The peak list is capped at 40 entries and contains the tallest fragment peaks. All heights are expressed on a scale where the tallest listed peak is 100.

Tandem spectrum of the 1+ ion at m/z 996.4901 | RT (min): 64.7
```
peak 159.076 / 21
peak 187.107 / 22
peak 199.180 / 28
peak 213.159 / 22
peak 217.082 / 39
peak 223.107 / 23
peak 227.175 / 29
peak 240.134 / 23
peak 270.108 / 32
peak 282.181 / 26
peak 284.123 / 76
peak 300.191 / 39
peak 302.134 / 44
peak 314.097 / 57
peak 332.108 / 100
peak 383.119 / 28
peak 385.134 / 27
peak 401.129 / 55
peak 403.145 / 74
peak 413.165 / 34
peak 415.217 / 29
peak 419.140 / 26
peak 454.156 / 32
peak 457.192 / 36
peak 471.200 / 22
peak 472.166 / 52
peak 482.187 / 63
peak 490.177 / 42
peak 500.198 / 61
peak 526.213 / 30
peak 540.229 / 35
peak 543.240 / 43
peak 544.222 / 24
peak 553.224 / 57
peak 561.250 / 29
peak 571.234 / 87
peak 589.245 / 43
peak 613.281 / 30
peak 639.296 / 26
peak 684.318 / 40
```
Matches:
1. ASEDSVLLY | 99%
Modified residues: none
Mass error: +1.7 ppm
Intensity explained: 51%
Backbone bonds with an ion: 4 of 8
Protein match: Chromatin assembly factor 1 subunit B (CHAF1B, Q13112)
Protein positions: 322-330
Organism: Homo sapiens
What each peak is:
159.076,b2 +AS
403.145,b4 +ED
490.177,b5 +S
589.245,b6 +V
385.134,b4-H2O
472.166,b5-H2O
571.234,b6-H2O
684.318,b7-H2O
561.250,a6
282.181,SVL-H2O internal
284.123,DSV-H2O internal
300.191,SVL internal
302.134,DSV internal
314.097,SED-H2O internal
332.108,SED internal
415.217,DSVL internal
419.140,SEDS internal

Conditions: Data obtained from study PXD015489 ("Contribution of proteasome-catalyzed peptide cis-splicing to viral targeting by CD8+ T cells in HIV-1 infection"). Material from Homo sapiens was analysed. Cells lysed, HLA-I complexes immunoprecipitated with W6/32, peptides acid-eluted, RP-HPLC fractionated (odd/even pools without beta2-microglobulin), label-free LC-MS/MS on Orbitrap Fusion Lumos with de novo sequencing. Experimental condition: strain: C8166; material: T cell line cells; treatment: uninfected; extract: HLA class I-bound peptides (W6/32 immunoprecipitation). The experiment did not involve protease digestion of the sample. Spectrometer: Orbitrap Fusion Lumos.